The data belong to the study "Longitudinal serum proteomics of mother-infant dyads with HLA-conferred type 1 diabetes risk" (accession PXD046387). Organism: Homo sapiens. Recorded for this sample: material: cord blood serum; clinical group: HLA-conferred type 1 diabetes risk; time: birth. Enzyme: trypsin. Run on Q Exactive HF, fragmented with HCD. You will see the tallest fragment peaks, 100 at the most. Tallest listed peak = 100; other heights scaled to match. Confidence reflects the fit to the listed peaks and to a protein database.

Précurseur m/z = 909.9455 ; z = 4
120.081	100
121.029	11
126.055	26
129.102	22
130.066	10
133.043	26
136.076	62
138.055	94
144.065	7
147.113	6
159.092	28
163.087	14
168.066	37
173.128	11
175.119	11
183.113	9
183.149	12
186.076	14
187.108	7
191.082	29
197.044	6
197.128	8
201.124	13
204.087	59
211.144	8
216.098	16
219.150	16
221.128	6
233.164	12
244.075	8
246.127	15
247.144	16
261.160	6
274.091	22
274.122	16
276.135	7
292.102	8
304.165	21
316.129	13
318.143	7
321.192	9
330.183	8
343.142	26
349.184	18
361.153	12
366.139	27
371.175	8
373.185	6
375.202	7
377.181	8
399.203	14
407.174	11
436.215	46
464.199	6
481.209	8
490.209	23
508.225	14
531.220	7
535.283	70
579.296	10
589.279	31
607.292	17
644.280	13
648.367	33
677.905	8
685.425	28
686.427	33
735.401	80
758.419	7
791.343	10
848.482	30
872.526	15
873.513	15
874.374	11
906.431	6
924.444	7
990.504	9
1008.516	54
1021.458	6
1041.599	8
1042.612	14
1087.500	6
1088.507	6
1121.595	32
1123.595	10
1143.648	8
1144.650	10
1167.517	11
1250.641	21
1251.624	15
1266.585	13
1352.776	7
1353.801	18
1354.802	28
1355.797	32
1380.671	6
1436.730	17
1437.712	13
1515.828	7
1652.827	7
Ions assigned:
120.081 imm F
735.401 y7
535.283 y5
136.076 imm Y
1008.516 y9
436.215 y4
648.367 y6
1121.595 y10
589.279 b5-H2O
848.482 y8
159.092 imm W
343.142 int VC[Carbamidomethyl]T-H2O
133.043 imm C(cam)
490.209 b4-H2O
1250.641 y11
349.184 y3
607.292 b5
1436.730 y12
219.150 a2
274.122 int IC[Carbamidomethyl]
216.098 int SQ
247.144 b2
246.127 int IC[Carbamidomethyl]-CO
508.225 b4
201.124 int TV
316.129 int WE
361.153 int VC[Carbamidomethyl]T
407.174 b3
173.128 int TV-CO
175.119 y1
791.343 int PGYYYF
579.296 a5
183.113 int TV-H2O
990.504 y9-H2O
481.209 int PGYY
377.181 int TFQ
197.128 int VP
276.135 int FQ
375.202 int FQV
318.143 int PGY
531.220 int SQWE
187.108 int VS
1088.507 b9 13C
1087.500 b9
Proposed peptides: {"FVC[Carbamidomethyl]TVPGYYYFTFQVLSQWEIC[Carbamidomethyl]LSIVSSSR": "99%"}
Modified residues: carbamidomethylation on C3 and carbamidomethylation on C22; Formula: C170H246N38O47S2; Error: +1.6 ppm; Intensity explained: 53%; Bonds covered: 16 of 29; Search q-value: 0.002; Protein match: Complement C1q subcomponent subunit A (C1QA, P02745); Residues: 151-180; Taxon: Homo sapiens; Observed mass: 3635.753 Da; Order not fixed by the main ion series: F1-V2, P6-Y9, Y10-Q18